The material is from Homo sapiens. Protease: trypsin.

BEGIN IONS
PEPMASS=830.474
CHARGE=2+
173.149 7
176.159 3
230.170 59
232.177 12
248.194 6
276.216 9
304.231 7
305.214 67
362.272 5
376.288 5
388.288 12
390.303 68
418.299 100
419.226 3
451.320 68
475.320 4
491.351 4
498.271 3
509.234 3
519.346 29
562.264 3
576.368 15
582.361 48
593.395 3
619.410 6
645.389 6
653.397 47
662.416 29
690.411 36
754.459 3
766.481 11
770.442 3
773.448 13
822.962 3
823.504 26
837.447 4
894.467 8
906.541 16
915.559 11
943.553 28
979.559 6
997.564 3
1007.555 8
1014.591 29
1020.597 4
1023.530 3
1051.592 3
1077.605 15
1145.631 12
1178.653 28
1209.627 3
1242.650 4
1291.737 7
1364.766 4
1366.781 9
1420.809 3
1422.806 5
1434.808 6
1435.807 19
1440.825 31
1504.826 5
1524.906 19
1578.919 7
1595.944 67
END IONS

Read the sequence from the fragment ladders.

Neutral precursor mass: 1658.933 Da, from m/z 830.474 at charge 2+.

y series, read from the C-terminus, beginning at water plus a proton (19.018):
y1 451.320: +432.302 = K(+304.21)
y2 582.361: +131.041 = M
y3 653.397: +71.036 = A
y4 766.481: +113.084 = L/I
y5 823.504: +57.023 = G
y 1242.650: +419.146 = a gap of unknown composition
MH+ - last y ion: 417.29 = L/I with the terminal +304.21

In the b series, reading runs from the N-terminus and begins at a proton (1.007):
b1 418.299: +417.292 = L/I with the terminal +304.21
b2 519.346: +101.047 = T
b3 576.368: +57.022 = G
b4 690.411: +114.043 = N
b5 837.447: +147.036 = M(+15.99)
b6 894.467: +57.020 = G
b7 1007.555: +113.088 = L/I
b9 1209.627: +202.072 = possibly A + M, or D + S (order not shown)
What remains between the final b ion and the whole peptide (MH+, less water)? 432.30 = K(+304.21)

This spectrum was matched to [TMTpro]-ITGNM[Oxidation]GLAMK[TMTpro], which has a computed mass of 1658.934 Da. Caveat: nothing in these steps tells L from I.

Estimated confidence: firm
Fragment assignments: [(418.299, "b1"), (390.303, "a1"), (451.320, "y1"), (305.214, "cleaved tag"), (582.361, "y2"), (653.397, "y3"), (690.411, "b4"), (662.416, "a4"), (519.346, "b2"), (1014.591, "b8-CH4SO"), (943.553, "b7-CH4SO"), (1178.653, "y9-CH4SO"), (823.504, "y5"), (906.541, "y6-CH4SO"), (576.368, "b3"), (1077.605, "y8-CH4SO"), (773.448, "b5-CH4SO"), (1145.631, "b9-CH4SO"), (766.481, "y4"), (894.467, "b6"), (1007.555, "b7"), (979.559, "a7"), (1242.650, "y9"), (837.447, "b5"), (491.351, "a2"), (1209.627, "b9")]